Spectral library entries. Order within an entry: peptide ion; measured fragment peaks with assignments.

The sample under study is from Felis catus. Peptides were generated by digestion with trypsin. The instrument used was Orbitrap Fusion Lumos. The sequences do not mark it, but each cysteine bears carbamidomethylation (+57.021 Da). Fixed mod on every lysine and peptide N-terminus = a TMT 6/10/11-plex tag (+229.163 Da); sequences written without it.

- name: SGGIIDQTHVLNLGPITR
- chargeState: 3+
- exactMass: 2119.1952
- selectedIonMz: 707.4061
Ion m/z;int (%);Annotation
101.0707;3;imm Q
110.0711;58;imm H
175.1187;9;y1+
209.1395;7;int(HV-CO)
211.1187;4;int(TH-CO)
228.1341;3;int(LN)
229.1182;4;int(ID)
230.1702;8;intact tag
237.1346;6;int(HV)
239.1136;4;int(TH)
244.0926;4;int(DQ)
259.1397;4;y2-NH3+
276.1664;3;y2+
317.2030;3;b1+
327.1297;3;
329.2108;5;
350.1468;3;
376.2755;3;
431.2453;9;b3+
469.2769;4;y4-NH3+
478.2734;3;
486.3040;8;y4+
492.2724;5;
501.2768;6;
516.3340;10;a4+
526.2992;5;y5-NH3+
543.3252;24;y5+
544.3293;48;b4+
546.8034;7;
555.8093;21;
560.3359;9;y10++
560.8006;16;b9-H2O++
569.8066;38;b9++
605.3435;8;
619.3414;21;b10++
629.4180;3;a5+
656.4093;15;y6+
657.4135;34;b5+
666.3852;3;
674.3920;3;
675.3983;11;
675.8842;8;b11++
701.4019;3;precursor-H2O+++
701.7343;6;precursor-NH3+++
732.9047;12;b12++
753.4238;6;y7-NH3+
770.4518;42;y7+
772.4407;60;b6+
781.4211;4;
789.4517;8;b13++
817.9576;5;b14++
866.5108;4;y8-NH3+
872.5044;5;a7+
883.5356;100;y8+
894.5025;6;
900.4984;36;b7+
957.5295;9;
973.5476;10;b17++
982.6036;58;y9+
983.5341;20;b8-H2O+
1001.5456;52;b8+
1119.6626;25;y10+
1220.7100;7;y11+
1463.7975;3;y13+
Estimated confidence: very high

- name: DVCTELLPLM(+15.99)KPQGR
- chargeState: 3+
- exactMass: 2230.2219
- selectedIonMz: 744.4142
Ion m/z;int (%);Annotation
110.0711;3;
178.2373;6;
230.1697;18;intact tag
248.1802;3;
298.6654;3;
331.2163;2;
345.1965;5;b1+
359.2128;6;
376.2746;5;
398.7504;3;
444.2655;4;b2+
455.2344;3;
457.2512;7;y4+
506.2818;4;
530.3492;11;
531.3526;12;
554.3448;19;y8-CH4SO++
577.3177;13;
578.3214;19;
586.3444;6;y8++
601.3853;3;
603.3905;3;
604.2951;6;b3+
610.8860;4;
639.3693;3;
651.4401;3;
663.4095;3;
664.4125;3;
687.3352;3;b4-H2O+
687.4194;3;
690.4016;10;
691.4043;24;
694.7317;3;
699.4402;7;
699.7239;3;
705.3430;4;b4+
716.4451;3;
723.0812;100;precursor-CH4SO+++
735.4437;3;
738.7437;4;precursor-NH3+++
739.4047;4;
795.4908;11;
796.4944;30;
797.4969;35;
814.5139;2;y5+
834.3854;26;b5+
862.4879;3;
897.5425;4;y6-CH4SO+
910.5831;3;
944.0203;2;y14++
947.4685;24;b6+
950.5627;2;
1005.0632;3;
1005.5568;13;
1037.5469;3;
1038.0559;5;
1060.5527;10;b7+
1090.6539;4;
1107.6819;23;y8-CH4SO+
1154.6567;2;y8-NH3+
1171.6769;6;y8+
1329.7690;3;
1330.7551;4;
1333.7802;2;
Estimated confidence: very high